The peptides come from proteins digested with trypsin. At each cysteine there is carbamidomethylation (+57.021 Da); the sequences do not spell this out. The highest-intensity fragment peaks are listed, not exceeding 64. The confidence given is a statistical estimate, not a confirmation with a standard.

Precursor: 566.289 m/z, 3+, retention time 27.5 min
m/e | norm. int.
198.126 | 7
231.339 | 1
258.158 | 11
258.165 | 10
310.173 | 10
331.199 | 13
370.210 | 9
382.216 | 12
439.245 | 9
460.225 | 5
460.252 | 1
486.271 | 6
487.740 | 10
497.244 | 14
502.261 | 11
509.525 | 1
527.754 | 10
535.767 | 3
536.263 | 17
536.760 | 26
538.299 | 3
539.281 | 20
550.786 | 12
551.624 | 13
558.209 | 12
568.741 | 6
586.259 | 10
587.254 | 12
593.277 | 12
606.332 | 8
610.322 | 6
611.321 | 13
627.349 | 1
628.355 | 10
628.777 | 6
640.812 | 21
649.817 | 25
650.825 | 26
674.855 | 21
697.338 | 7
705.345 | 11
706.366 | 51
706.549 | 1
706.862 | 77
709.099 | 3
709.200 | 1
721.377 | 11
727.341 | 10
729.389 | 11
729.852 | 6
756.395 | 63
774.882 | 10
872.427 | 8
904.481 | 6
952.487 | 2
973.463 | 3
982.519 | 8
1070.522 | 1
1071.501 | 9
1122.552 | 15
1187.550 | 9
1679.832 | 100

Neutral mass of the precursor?
1695.845 Da, the result of (m/z minus 1.00728) times 3.

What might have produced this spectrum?
WVILDPTTGKM(+15.99)EYK
Confidence: very strong
Other contenders: n/a

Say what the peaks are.
258.158 a2 | 310.173 y2 | 535.767 y9^2 | 586.259 y4 | 593.277 y10^2 | 627.349 b5 | 640.812 y11-18^2 | 649.817 y11^2 | 706.366 y12^2 | 706.862 y12^2 13C | 872.427 y7 | 973.463 y8 | 1070.522 y9

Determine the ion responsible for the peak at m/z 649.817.
m/z 649.817, ion y11^2, the last 11 residues (LDPTTGKMEYK), charge 2+.

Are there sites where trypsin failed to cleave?
1 missed, following K10.

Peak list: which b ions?
b5.